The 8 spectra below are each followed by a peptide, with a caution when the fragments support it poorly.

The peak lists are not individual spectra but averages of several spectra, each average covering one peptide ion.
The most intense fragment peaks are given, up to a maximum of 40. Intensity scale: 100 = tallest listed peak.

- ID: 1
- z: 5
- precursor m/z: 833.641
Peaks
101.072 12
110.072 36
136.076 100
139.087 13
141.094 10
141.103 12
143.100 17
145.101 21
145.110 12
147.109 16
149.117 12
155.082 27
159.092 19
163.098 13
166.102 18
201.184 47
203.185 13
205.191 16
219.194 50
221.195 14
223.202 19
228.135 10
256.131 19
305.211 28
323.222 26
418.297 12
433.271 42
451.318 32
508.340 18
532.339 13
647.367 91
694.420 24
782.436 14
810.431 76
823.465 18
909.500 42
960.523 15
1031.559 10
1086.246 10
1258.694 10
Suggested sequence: (itraq8)-QVDYVPGTPC(cam)K(itraq8)PDQQN(deam)GIWIVQAHEWGK(itraq8) [0.90]
Formula: C167[13C]21H287N48[15N]3O53S
Protein match: Protein UshA (ushA, P07024)
What each peak is: 101.07 [imm Q], 110.07 [imm H], 136.08 [imm Y], 155.08 [internal PG], 159.09 [imm W], 228.14 [internal VQ], 256.13 [internal PGT], 305.21 [whole tag], 433.27 [b1], 451.32 [y1], 508.34 [y2], 532.34 [b2], 647.37 [b3], 694.42 [y3], 782.44 [a4], 810.43 [b4], 823.47 [y4], 909.50 [b5], 960.52 [y5], 1031.56 [y6], 1258.69 [y8]

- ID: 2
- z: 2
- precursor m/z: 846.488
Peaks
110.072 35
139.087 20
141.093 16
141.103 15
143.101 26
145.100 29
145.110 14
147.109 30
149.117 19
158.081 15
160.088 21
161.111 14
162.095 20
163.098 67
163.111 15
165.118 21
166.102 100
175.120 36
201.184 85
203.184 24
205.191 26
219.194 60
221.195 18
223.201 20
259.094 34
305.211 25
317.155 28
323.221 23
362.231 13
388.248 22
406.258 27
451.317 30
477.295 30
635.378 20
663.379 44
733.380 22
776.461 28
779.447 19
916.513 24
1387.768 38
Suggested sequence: (itraq8)-TAWIHEQAK(itraq8) [0.99]
Formula: C63[13C]14H122N20[15N]2O20
Protein match: Universal stress protein E (uspE, P0AAC0)
What each peak is: 110.07 [imm H], 305.21 [whole tag], 406.26 [b1], 451.32 [y1], 477.30 [b2], 635.38 [a3], 663.38 [b3], 776.46 [b4], 779.45 [y4], 916.51 [y5]

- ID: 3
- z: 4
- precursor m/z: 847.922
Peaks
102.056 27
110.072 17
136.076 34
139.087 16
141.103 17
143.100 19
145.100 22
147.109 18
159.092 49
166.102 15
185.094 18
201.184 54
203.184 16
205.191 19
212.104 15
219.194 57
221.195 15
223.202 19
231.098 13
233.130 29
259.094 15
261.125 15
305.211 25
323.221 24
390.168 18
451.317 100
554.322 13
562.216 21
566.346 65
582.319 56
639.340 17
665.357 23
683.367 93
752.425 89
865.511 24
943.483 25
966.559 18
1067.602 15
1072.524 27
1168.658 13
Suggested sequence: (itraq8)-NYTPYEGDESFLAGATEATTTLWDK(itraq8) [0.90]
Formula: C138[13C]14H226N34[15N]2O51
Protein match: Formate acetyltransferase 1 (pflB, P09373)
What each peak is: 102.06 [imm E], 136.08 [imm Y], 159.09 [imm W], 231.10 [internal TE], 233.13 [internal PY-CO], 261.13 [internal PY], 305.21 [whole tag], 390.17 [internal PYE], 451.32 [y1], 554.32 [a2], 562.22 [internal PYEGD], 566.35 [y2], 582.32 [b2], 665.36 [b3-H2O], 683.37 [b3], 752.43 [y3], 865.51 [y4], 943.48 [b5], 966.56 [y5], 1067.60 [y6], 1072.52 [b6], 1168.66 [y7]

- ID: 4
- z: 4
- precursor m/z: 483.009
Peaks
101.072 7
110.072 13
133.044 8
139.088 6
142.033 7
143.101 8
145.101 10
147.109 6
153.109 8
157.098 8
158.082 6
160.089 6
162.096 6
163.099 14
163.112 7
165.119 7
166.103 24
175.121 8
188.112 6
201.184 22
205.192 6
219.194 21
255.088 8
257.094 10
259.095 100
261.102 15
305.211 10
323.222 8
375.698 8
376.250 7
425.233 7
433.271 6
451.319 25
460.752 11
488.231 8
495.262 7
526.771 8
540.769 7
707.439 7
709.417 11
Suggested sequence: (itraq8)-RC(cam)EVAC(cam)PSDVK(itraq8) [0.90]
Formula: C66[13C]14H137N23[15N]2O25S2
Protein match: Anaerobic glycerol-3-phosphate dehydrogenase subunit C (glpC, P0A996)
What each peak is: 133.04 [imm C(cam)], 305.21 [whole tag], 375.70 [b3²⁺], 425.23 [b4²⁺], 451.32 [y1], 460.75 [b5²⁺], 540.77 [b6²⁺]

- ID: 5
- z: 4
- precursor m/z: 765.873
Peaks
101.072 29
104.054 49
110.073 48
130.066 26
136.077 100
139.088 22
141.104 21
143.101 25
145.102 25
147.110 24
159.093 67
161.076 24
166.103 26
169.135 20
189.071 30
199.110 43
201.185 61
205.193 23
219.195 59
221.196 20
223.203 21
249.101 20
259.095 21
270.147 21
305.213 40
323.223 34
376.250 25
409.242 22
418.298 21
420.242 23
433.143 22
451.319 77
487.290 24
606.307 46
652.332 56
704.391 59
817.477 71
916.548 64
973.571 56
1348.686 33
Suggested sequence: (itraq8)-N(deam)GEWQNDVGAASSIYEEYYQK(itraq8) [0.60]
What each peak is: 101.07 [imm Q], 136.08 [imm Y], 159.09 [imm W], 305.21 [whole tag], 420.24 [b1], 451.32 [y1], 606.31 [b3]

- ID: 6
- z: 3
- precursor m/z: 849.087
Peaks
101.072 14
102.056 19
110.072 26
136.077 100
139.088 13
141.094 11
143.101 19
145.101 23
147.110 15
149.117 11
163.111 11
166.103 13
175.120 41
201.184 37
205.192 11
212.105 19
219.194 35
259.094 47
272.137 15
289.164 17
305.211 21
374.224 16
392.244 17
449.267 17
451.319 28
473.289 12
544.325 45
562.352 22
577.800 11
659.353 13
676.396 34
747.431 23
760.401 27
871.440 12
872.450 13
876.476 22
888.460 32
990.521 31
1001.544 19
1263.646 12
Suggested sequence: (itraq8)-SGLNAENYEN(deam)FIQTDAAINR [0.98]
Formula: C102[13C]7H169N30[15N]O39
Protein match: Periplasmic serine endoprotease DegP (degP, P0C0V0)
What each peak is: 101.07 [imm Q], 102.06 [imm E], 136.08 [imm Y], 175.12 [y1], 272.14 [y2-NH3], 289.16 [y2], 305.21 [whole tag], 392.24 [b1], 449.27 [b2], 473.29 [y4], 544.33 [y5], 562.35 [b3], 659.35 [y6], 676.40 [b4], 747.43 [b5], 760.40 [y7], 871.44 [y8-NH3], 872.45 [y8-NH3+i], 876.48 [b6], 888.46 [y8], 990.52 [b7], 1001.54 [y9], 1263.65 [y11]

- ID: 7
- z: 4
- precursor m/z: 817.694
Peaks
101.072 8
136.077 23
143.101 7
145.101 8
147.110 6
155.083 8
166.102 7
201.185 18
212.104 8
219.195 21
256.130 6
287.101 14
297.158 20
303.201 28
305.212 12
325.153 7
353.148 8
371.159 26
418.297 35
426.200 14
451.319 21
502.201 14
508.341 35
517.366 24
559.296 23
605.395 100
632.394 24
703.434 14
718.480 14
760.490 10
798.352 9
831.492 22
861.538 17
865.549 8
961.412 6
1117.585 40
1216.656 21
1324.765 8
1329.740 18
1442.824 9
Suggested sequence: (itraq8)-IVDAQGNDVLIPGTDMPAQYFLPGK(itraq8) [0.99]
Formula: C134[13C]14H235N35[15N]2O43S
Protein match: DNA-directed RNA polymerase subunit beta' (rpoC, P0A8T7)
What each peak is: 101.07 [imm Q], 136.08 [imm Y], 155.08 [internal PG], 256.13 [internal PGT], 287.10 [internal GND], 297.16 [internal PAQ], 303.20 [y3²⁺], 305.21 [whole tag], 371.16 [internal PGTD], 418.30 [b1], 451.32 [y1], 502.20 [internal PGTDM], 508.34 [y2], 517.37 [b2], 605.40 [y3], 632.39 [b3], 703.43 [b4], 718.48 [y4], 831.49 [b5], 865.55 [y5], 1117.59 [b8], 1216.66 [b9], 1324.77 [y9], 1329.74 [b10], 1442.82 [b11]

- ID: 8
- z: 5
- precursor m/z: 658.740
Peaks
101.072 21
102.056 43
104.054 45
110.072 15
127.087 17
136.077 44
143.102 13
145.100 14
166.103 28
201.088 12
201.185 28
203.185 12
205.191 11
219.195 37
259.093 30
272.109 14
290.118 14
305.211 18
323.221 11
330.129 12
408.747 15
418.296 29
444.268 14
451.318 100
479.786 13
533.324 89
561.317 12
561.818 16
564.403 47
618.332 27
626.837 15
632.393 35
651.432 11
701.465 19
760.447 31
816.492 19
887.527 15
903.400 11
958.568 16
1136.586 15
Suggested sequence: (itraq8)-LDVQFDNVEEAIAMSAMYAAN(deam)HLK(itraq8) [0.99]
Formula: C131[13C]14H229N35[15N]2O45S2
Protein match: Pyruvate kinase II (pykA, P21599)
What each peak is: 101.07 [imm Q], 102.06 [imm E], 104.05 [imm M], 110.07 [imm H], 136.08 [imm Y], 201.09 [internal EA], 259.09 [internal EE], 272.11 [internal AMS-H2O], 290.12 [internal AMS], 305.21 [whole tag], 330.13 [internal EEA], 408.75 [y4²⁺], 418.30 [b1], 444.27 [y5²⁺], 451.32 [y1], 479.79 [y6²⁺], 533.32 [b2], 561.32 [y7²⁺], 561.82 [y7²⁺+i], 564.40 [y2], 618.33 [y8-NH3²⁺], 626.84 [y8²⁺], 632.39 [b3], 701.47 [y3], 760.45 [b4], 816.49 [y4], 887.53 [y5], 958.57 [y6], 1136.59 [b7]

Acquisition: The origin of the sample is Escherichia coli. Ions fragmented via HCD.